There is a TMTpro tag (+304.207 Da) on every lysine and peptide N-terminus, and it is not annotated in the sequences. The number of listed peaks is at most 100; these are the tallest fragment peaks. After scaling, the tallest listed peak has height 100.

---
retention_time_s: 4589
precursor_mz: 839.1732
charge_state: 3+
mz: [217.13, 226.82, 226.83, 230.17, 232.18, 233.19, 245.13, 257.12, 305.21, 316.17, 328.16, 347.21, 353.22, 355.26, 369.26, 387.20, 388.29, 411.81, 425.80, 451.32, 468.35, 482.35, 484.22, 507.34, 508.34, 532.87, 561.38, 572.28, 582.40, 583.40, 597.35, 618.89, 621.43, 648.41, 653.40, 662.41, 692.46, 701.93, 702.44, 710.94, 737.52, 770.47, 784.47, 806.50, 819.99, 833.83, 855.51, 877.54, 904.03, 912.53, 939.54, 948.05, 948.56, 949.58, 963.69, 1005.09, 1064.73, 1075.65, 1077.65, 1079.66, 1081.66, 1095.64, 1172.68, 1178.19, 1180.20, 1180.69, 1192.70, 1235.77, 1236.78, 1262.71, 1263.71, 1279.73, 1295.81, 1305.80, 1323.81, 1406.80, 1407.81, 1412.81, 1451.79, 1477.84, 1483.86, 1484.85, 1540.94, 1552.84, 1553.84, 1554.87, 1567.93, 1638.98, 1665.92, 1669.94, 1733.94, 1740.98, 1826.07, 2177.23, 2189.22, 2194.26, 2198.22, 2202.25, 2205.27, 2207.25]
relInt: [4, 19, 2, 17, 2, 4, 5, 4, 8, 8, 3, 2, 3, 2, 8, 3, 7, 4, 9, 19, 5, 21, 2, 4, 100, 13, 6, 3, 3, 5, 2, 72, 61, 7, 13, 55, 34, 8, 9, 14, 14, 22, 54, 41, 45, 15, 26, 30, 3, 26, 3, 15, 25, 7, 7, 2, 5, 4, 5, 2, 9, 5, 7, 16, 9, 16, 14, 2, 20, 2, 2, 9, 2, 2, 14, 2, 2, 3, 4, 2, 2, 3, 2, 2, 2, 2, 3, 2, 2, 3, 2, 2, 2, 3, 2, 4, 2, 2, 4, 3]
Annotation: 217.13 int(PF-CO), 245.13 int(PF), 257.12 int(AAN), 305.21 intact tag, 316.17 int(PFA), 328.16 int(AANA), 369.26 b1 2+, 387.20 int(PFAA), 425.80 b2 2+, 451.32 y1, 482.35 b3 2+, 508.34 y2, 532.87 b4 2+, 561.38 b5 2+, 572.28 int(PFAANA), 618.89 b6 2+, 621.43 y3, 653.40 b7-H2O 2+, 662.41 b7 2+, 692.46 y4, 701.93 b8-H2O 2+, 702.44 b8-H2O 2+ M+1, 710.94 b8 2+, 737.52 b1, 784.47 b9 2+, 806.50 y5, 819.99 b10 2+, 855.51 b11 2+, 877.54 y6, 912.53 b12 2+, 939.54 b13-NH3 2+, 948.05 b13 2+, 963.69 b3, 1064.73 b4, 1095.64 y8, 1192.70 y9, 1236.78 b6, 1262.71 y10-NH3, 1263.71 y10-NH3 M+1, 1279.73 y10, 1295.81 a7, 1305.80 b7-H2O, 1323.81 b7, 1451.79 y12, 1552.84 y13, 1553.84 y13 M+1, 1567.93 b9, 1638.98 b10, 1665.92 y14
Leading candidate: KLLTGDSPFAANALGK [99%]
Modifications: only the fixed ones
Measured neutral mass: 2514.498 Da
Residues the ladder does not order: none

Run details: The peptides result from digestion with trypsin. MS/MS acquired on Orbitrap Fusion Lumos.